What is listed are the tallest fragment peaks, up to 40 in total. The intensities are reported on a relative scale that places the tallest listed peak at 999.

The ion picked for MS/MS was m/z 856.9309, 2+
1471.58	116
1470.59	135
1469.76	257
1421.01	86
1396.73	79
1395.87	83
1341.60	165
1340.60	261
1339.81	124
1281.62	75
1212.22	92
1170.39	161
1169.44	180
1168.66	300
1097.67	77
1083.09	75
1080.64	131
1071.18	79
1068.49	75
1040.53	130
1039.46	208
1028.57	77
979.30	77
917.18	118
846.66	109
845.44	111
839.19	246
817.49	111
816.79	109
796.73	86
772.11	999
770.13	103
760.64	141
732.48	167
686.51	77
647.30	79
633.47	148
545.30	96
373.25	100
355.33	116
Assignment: AVFGGLEDQYFIEPK
How sure: 99%
Modifications: none
Elemental formula: C81H117N17O24
Monoisotopic mass: 1711.8457 Da
Matched intensity: 55%
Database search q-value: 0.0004
Order not fixed by the main ion series: A1-V2, D8-Y10, F11-I12, P14-K15
Peak assignments: 373.25 [y3], 633.47 [y5], 1039.46 [y8], 1168.66 [y9], 1281.62 [y10], 1395.87 [y12], 772.11 [y13++], 545.30 [b6], 1080.64 [b10], 1340.60 [b12], 1469.76 [b13], 355.33 [y3-H2O], 1040.53 [y8 isotope], 1341.60 [b12 isotope], 1396.73 [y12 isotope], 1470.59 [b13 isotope]

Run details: Species listed for the study: Bathymodiolus thermophilus and Bathymodiolus azoricus. The sample: material: gill tissue. The digest was prepared with trypsin. Expect fragment mass errors of up to 0.5 m/z.